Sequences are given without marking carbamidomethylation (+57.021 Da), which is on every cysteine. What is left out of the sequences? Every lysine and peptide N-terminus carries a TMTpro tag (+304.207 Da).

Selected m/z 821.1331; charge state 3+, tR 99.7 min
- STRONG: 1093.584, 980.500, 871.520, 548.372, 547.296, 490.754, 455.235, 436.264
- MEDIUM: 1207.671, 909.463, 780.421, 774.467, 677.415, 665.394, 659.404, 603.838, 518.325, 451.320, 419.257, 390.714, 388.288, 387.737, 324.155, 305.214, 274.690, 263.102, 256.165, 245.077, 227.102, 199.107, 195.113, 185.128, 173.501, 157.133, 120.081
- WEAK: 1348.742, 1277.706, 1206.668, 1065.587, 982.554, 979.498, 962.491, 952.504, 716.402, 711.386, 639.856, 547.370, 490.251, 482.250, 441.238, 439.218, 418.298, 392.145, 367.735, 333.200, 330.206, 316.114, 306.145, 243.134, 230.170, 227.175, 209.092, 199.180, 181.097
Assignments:
- imm F, 120.081
- internal AI-28, 157.133
- internal AI, 185.128
- internal PP, 195.113
- internal EP-28, 199.107
- internal IL-28, 199.180
- internal EP-18, 209.092
- internal EP, 227.102
- internal IL, 227.175
- internal LE, 243.134
- internal DE, 245.077
- internal LAA, 256.165
- internal FD, 263.102
- y2^2, 274.690
- cleaved tag, 305.214
- internal EPP-18, 306.145
- internal DEA, 316.114
- internal EPP, 324.155
- y3-18^2, 330.206
- y4^2, 387.737
- internal FDE, 392.145
- b1, 419.257
- y5^2, 436.264
- y1, 451.320
- b2, 518.325
- y2, 548.372
- y3-18, 659.404
- b3, 665.394
- y3, 677.415
- y4, 774.467
- b4, 780.421
- y5, 871.520
- b5, 909.463
- a6, 952.504
- b6-18, 962.491
- b6, 980.500
- y6-18, 982.554
- a7, 1065.587
- b7, 1093.584
- b8, 1206.668
- b8 13C, 1207.671
- b9, 1277.706
- b10, 1348.742
ID: NVFDEAILAALEPPEPK
Confidence: firm
Mods: only the fixed ones
Theoretical neutral mass: 2460.3761 Da
Share of listed intensity explained: 73%
Cleavages seen: 15 of 16
Protein: Cell division control protein 42 homolog (Cdc42, Q8CFN2)
Residues: 167-183
Taxon: Rattus norvegicus
Residues the ladder does not order: L11-E12

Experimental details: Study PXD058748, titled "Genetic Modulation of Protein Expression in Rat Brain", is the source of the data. The sample comes from Rattus norvegicus. Experimental condition: material: whole brain. For digestion, trypsin was used. Precursors were fragmented using HCD; instrument: Orbitrap Fusion.